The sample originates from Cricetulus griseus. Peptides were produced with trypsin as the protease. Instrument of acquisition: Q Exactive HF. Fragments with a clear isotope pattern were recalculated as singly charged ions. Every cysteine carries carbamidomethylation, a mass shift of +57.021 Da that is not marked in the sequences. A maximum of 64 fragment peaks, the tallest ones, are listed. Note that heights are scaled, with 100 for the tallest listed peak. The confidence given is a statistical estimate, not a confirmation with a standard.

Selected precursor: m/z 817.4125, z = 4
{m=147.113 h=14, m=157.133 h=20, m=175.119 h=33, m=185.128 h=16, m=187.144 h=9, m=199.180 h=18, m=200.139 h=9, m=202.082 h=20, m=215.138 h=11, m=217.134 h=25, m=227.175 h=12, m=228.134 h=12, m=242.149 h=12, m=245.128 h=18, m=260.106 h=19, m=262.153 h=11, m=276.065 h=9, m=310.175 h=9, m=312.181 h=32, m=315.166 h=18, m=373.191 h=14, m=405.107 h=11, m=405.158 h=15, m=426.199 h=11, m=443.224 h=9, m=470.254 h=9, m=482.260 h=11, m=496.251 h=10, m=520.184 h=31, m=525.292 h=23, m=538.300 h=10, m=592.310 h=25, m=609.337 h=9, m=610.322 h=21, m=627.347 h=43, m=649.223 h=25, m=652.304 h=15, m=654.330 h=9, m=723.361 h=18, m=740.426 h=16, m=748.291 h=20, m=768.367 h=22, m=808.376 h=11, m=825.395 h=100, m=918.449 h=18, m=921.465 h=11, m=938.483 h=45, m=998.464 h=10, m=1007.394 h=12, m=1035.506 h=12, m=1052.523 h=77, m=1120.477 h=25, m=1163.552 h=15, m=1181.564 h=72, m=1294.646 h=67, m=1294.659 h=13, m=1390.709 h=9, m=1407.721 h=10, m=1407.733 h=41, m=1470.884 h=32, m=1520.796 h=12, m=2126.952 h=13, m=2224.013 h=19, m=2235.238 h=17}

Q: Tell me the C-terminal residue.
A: Residue: arginine (R).

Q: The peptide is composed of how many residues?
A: Peptide length = 28 residues.

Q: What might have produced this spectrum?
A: ALQSNILPFCDEVMQLLLENLGNENVHR - 0.99

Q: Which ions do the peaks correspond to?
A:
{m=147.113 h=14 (none), m=157.133 h=20 (a2), m=175.119 h=33 (y1), m=185.128 h=16 (b2), m=187.144 h=9 (none), m=199.180 h=18 (internal IL-CO), m=200.139 h=9 (internal NI-CO), m=202.082 h=20 (internal SN), m=215.138 h=11 (none), m=217.134 h=25 (internal PF-CO), m=227.175 h=12 (internal IL), m=228.134 h=12 (internal NI), m=242.149 h=12 (internal LQ), m=245.128 h=18 (internal PF), m=260.106 h=19 (internal MQ), m=262.153 h=11 (none), m=276.065 h=9 (internal CD), m=310.175 h=9 (none), m=312.181 h=32 (y2), m=315.166 h=18 (internal SNI), m=373.191 h=14 (internal MQL), m=405.107 h=11 (internal CDE), m=405.158 h=15 (internal PFC), m=426.199 h=11 (none), m=443.224 h=9 (internal LQSN), m=470.254 h=9 (none), m=482.260 h=11 (none), m=496.251 h=10 (b5-H2O), m=520.184 h=31 (internal PFCD), m=525.292 h=23 (y4), m=538.300 h=10 (none), m=592.310 h=25 (none), m=609.337 h=9 (b6-H2O), m=610.322 h=21 (b6-NH3), m=627.347 h=43 (b6), m=649.223 h=25 (internal PFCDE), m=652.304 h=15 (none), m=654.330 h=9 (y5), m=723.361 h=18 (none), m=740.426 h=16 (b7), m=748.291 h=20 (internal PFCDEV), m=768.367 h=22 (y6), m=808.376 h=11 (y7-NH3), m=825.395 h=100 (y7), m=918.449 h=18 (y23(3+)), m=921.465 h=11 (y8-NH3), m=938.483 h=45 (y8), m=998.464 h=10 (none), m=1007.394 h=12 (none), m=1035.506 h=12 (y9-NH3), m=1052.523 h=77 (y9), m=1120.477 h=25 (none), m=1163.552 h=15 (y10-H2O), m=1181.564 h=72 (y10), m=1294.646 h=67 (y11), m=1294.659 h=13 (none), m=1390.709 h=9 (y12-NH3), m=1407.721 h=10 (none), m=1407.733 h=41 (y12), m=1470.884 h=32 (none), m=1520.796 h=12 (y13), m=2126.952 h=13 (none), m=2224.013 h=19 (none), m=2235.238 h=17 (none)}

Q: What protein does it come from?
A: Importin subunit beta-1 (I79_005692, G3H5V0), residues 1305 to 1332 (shared; other genes: 2).